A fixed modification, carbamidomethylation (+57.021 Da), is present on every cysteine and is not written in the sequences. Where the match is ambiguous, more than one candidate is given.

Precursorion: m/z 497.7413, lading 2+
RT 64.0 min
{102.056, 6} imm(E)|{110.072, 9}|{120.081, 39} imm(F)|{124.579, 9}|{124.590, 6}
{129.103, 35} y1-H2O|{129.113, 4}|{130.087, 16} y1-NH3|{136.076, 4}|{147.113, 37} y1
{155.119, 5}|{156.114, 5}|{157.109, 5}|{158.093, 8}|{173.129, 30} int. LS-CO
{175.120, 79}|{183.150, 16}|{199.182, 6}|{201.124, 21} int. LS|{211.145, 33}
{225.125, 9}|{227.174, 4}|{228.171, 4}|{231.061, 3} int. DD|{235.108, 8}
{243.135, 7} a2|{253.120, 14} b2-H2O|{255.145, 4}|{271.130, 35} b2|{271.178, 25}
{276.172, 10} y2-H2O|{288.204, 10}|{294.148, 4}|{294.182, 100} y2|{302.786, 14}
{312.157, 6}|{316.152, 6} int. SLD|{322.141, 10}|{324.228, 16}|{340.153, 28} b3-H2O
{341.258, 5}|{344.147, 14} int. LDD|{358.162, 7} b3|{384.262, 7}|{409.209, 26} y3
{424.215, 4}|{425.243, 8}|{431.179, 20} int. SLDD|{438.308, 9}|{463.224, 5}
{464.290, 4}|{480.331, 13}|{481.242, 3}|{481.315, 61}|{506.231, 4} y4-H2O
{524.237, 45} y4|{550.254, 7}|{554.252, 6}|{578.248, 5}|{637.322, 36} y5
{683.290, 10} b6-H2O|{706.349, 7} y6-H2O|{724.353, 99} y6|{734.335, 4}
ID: [Formyl]-ELSLDDFK
ID confidence: 75%
Observed mass: 993.468 Da

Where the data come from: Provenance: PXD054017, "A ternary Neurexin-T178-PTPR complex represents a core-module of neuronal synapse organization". Species listed for the study: Mus musculus and Rattus norvegicus. Enzyme: trypsin. The peptide ions were fragmented by HCD.